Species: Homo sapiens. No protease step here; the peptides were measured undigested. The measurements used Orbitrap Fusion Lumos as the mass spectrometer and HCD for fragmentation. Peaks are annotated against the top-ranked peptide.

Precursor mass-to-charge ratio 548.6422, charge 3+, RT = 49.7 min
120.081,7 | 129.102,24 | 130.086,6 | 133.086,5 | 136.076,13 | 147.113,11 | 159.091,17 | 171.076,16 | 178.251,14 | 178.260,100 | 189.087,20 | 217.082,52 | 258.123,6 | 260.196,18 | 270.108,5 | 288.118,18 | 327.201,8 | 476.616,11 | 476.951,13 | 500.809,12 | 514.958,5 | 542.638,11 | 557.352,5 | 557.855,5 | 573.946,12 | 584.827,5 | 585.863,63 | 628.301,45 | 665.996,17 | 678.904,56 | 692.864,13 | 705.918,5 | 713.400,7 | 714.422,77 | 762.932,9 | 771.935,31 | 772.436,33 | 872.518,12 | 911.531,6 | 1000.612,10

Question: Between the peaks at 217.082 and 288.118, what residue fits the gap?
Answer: The difference is 71.036, which corresponds to alanine (A), residue mass 71.037.

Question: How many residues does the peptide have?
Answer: The peptide has 14 residues.

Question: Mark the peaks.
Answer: 147.113 (y1), 260.196 (y2), 872.518 (y7), 1000.612 (y8), 500.809 (y8++), 557.352 (y9++), 585.863 (y10++), 678.904 (y11++), 714.422 (y12++), 476.616 (y12+++), 771.935 (y13++), 514.958 (y13+++), 217.082 (b2), 288.118 (b3), 692.864 (b12++), 129.102 (y1-H2O), 130.086 (y1-NH3), 762.932 (y13-H2O++), 270.108 (b3-H2O), 189.087 (a2), 542.638 (precursor-H2O+++), 258.123 (int. AW), 159.091 (imm. W), 476.951 (y12+++ isotope), 557.855 (y9++ isotope), 772.436 (y13++ isotope)

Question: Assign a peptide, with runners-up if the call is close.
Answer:
- TDAWGIKVERVEIK (prob. 99%)